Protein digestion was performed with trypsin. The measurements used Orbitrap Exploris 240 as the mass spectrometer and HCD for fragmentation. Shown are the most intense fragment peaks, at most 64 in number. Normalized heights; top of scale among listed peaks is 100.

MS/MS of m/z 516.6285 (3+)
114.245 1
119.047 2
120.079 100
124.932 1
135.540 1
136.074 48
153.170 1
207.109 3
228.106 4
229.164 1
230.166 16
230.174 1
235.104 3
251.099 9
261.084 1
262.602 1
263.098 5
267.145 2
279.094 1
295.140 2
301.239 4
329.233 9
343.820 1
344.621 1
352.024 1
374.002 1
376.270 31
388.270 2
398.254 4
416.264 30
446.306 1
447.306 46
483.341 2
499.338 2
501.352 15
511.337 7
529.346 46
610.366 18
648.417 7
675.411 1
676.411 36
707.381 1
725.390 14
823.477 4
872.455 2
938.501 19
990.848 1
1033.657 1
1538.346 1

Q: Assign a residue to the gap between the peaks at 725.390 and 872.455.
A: The difference is 147.065, which corresponds to phenylalanine (F), residue mass 147.068.

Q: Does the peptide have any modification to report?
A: Yes, the following: a TMT 6/10/11-plex tag on the N-terminus and a TMT 6/10/11-plex tag on K9.

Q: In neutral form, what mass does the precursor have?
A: 1546.864 Da; that is (m/z − 1.00728) times 3.

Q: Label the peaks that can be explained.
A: 120.079 [F immonium], 136.074 [Y immonium], 207.109 [int YA-CO], 230.166 [whole tag], 235.104 [int YA], 251.099 [int DY-CO], 263.098 [int FD], 267.145 [int FF-CO], 279.094 [int DY], 295.140 [int FF], 301.239 [a1], 329.233 [b1], 376.270 [y1], 388.270 [a2], 398.254 [b2-H2O], 416.264 [b2], 447.306 [y2], 501.352 [a3], 511.337 [b3-H2O], 529.346 [b3], 610.366 [y3], 648.417 [a4], 676.411 [b4], 707.381 [y4-H2O], 725.390 [y4], 823.477 [b5], 872.455 [y5], 938.501 [b6]

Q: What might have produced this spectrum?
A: (+229.16)-VSIFFDYAK(+229.16) (confident)

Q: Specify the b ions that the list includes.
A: b1, b2, b3, b4, b5 and b6.

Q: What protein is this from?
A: V-type proton ATPase subunit H (Atp6v1h, Q8BVE3), residues 108 to 116.

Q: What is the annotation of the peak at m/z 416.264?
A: The signal at m/z 416.264 is annotated b2: the first 2 residues (VS), charge 1+.

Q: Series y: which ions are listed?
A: y1, y2, y3, y4 and y5.